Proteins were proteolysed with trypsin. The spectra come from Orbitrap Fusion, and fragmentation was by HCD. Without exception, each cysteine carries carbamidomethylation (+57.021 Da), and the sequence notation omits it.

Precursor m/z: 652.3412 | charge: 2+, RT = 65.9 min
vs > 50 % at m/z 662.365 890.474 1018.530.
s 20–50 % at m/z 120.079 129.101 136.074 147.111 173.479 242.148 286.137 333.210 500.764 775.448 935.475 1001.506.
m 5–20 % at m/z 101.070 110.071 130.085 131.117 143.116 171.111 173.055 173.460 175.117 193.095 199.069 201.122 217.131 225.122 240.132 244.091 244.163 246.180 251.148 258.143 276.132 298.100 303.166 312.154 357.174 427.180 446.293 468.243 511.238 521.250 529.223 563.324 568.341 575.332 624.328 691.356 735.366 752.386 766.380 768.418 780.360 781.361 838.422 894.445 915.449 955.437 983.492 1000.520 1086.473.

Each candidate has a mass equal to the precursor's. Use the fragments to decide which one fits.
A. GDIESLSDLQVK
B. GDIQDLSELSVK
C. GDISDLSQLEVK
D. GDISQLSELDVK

B: GDIQDLSELSVK.

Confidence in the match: 99%
Peaks accounted for:
y(1) 147.111
y(2) 246.180
y(3) 333.210
y(4) 446.293
y(5) 575.332
y(6) 662.365
y(7) 775.448
y(8) 890.474
y(9) 1018.530
b(2) 173.055
b(3) 286.137
b(5) 529.223
y(1)-H2O 129.101
y(1)-NH3 130.085
y(9)-H2O 1000.520
y(9)-NH3 1001.506
y(9)-H2O++ 500.764
a(3) 258.143
int LS 201.122
int IQ 242.148
int QD 244.091
int DIQ 357.174
Imm-Q 101.070